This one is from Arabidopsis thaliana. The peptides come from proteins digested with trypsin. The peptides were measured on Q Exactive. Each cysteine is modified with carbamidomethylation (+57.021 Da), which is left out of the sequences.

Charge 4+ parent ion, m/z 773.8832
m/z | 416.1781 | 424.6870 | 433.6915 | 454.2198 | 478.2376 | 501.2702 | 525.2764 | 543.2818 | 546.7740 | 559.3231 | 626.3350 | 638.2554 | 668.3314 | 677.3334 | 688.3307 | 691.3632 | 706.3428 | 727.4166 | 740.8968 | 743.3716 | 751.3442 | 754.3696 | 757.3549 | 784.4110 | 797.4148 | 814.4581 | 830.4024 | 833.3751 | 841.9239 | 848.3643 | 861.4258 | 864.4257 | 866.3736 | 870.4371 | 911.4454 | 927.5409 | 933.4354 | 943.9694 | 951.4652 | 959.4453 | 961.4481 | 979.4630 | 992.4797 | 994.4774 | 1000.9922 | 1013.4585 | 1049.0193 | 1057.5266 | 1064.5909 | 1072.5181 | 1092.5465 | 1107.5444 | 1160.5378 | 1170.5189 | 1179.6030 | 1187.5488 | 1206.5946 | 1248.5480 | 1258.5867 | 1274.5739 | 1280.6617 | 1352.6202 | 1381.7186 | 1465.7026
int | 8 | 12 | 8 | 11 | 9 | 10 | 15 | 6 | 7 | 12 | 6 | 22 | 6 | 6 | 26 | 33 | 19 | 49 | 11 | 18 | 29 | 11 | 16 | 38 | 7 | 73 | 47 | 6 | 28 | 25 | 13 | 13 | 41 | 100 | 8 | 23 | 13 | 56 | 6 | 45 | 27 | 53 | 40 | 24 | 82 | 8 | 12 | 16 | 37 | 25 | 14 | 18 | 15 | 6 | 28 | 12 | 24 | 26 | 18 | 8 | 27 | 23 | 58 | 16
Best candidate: EVKDAYCLLNFGDSVTTDHISPAGNIQK
Assignment confidence: 99%
Mods: only the fixed ones
Share of listed intensity explained: 71%
Bonds covered: 19 of 27
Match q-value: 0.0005
Precursor neutral mass: 3091.504 Da
Assigned peaks:
870.44 y(17)++
1000.99 y(19)++
814.46 y(8)
1381.72 y(13)
943.97 y(18)++
979.46 b(8)
727.42 y(7)
866.37 b(7)
992.48 y(19)-NH3++
784.41 y(15)++
1064.59 y(10)
691.36 y(13)++
841.92 y(16)++
1179.60 y(11)
961.45 b(8)-H2O
1280.66 y(12)
688.33 b(6)-H2O
848.36 b(7)-H2O
1206.59 b(10)
927.54 y(9)
706.34 b(6)
1258.59 b(23)-H2O++
1057.53 y(20)++
525.28 b(5)-H2O
1092.55 b(9)
864.43 b(24)+++
861.43 y(17)-H2O++
1049.02 y(20)-NH3++
559.32 y(5)
424.69 b(7)-H2O++
740.90 y(14)++
433.69 b(7)++
546.77 b(9)++
797.41 y(8)-NH3
677.33 b(11)++
668.33 b(11)-H2O++
543.28 b(5)
951.47 a(8)